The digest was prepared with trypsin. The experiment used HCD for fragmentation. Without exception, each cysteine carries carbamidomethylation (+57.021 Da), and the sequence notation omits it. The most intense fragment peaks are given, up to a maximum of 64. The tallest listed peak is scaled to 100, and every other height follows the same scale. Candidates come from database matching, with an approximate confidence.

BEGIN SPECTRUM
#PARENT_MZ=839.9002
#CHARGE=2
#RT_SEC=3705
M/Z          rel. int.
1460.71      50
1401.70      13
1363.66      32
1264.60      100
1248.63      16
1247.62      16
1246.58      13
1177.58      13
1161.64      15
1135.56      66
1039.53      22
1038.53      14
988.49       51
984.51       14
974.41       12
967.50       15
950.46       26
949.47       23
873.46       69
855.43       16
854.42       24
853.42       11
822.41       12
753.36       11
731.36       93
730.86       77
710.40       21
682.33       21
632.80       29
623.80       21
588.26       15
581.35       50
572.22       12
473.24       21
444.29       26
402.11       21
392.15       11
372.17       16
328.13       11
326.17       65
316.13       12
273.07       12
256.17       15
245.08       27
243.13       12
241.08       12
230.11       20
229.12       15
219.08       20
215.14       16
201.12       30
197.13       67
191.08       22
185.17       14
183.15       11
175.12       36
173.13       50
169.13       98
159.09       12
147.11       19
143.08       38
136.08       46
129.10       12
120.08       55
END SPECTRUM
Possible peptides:
* SMPVEFDYEHGLVR	99%
PTMs: none; Share of listed intensity explained: 67%; Bond coverage: 10 of 13; Measured neutral mass: 1677.786 Da; Cleavage: one end was not made by the enzyme
Explained peaks:
  120.08 immonium F
  136.08 immonium Y
  169.13 int. PV-CO
  175.12 y1
  191.08 a2
  197.13 int. PV
  201.12 int. VE-CO
  219.08 b2
  229.12 int. VE
  316.13 b3
  326.17 int. PVE
  392.15 int. EFD
  444.29 y4
  473.24 int. PVEF
  581.35 y5
  588.26 int. PVEFD
  623.80 y10-H2O²⁺
  632.80 y10²⁺
  682.33 y11²⁺
  710.40 y6
  730.86 y12²⁺
  731.36 y12²⁺ iso1
  873.46 y7
  988.49 y8
  1135.56 y9
  1246.58 y10-H2O
  1264.60 y10
  1363.66 y11
  1460.71 y12